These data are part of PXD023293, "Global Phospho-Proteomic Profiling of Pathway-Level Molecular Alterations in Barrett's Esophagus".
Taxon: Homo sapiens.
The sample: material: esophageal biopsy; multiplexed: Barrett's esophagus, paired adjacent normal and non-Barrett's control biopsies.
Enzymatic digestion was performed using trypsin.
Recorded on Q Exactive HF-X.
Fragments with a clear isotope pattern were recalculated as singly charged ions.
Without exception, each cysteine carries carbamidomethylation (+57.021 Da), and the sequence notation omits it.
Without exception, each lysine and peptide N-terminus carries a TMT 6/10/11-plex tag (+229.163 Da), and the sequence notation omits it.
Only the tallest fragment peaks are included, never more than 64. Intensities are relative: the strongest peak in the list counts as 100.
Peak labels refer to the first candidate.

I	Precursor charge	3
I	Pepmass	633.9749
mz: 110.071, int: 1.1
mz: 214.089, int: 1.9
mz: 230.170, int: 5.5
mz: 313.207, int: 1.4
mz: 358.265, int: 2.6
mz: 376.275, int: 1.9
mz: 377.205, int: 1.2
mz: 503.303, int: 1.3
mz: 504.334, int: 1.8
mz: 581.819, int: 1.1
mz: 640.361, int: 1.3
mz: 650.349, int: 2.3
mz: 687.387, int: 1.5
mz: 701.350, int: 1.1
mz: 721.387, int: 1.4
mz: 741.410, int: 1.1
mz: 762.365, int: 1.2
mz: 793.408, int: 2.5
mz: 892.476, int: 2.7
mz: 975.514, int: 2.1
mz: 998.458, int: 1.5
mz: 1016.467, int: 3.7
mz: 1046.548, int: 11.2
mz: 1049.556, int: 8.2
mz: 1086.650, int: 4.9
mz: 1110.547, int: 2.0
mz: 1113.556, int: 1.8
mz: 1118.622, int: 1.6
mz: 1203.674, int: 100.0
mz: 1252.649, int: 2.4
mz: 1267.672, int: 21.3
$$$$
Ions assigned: 110.071 (immonium H); 230.170 (intact tag); 358.265 (y1-18); 376.275 (y1); 503.303 (b3); 640.361 (b4); 650.349 (y4); 721.387 (y5); 741.410 (b5); 998.458 (b7-18); 1016.467 (b7)
Suggested sequence: TATHTCDYAGCGK (90%)
PTMs: only the fixed ones
Formula: C73[13C]8H128N20[15N]2O26S2
Mass error: +0.4 ppm
Bonds covered: 7 of 12
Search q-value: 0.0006
Order not shown by the fragments: T1-T3, C6-D7, G10-G12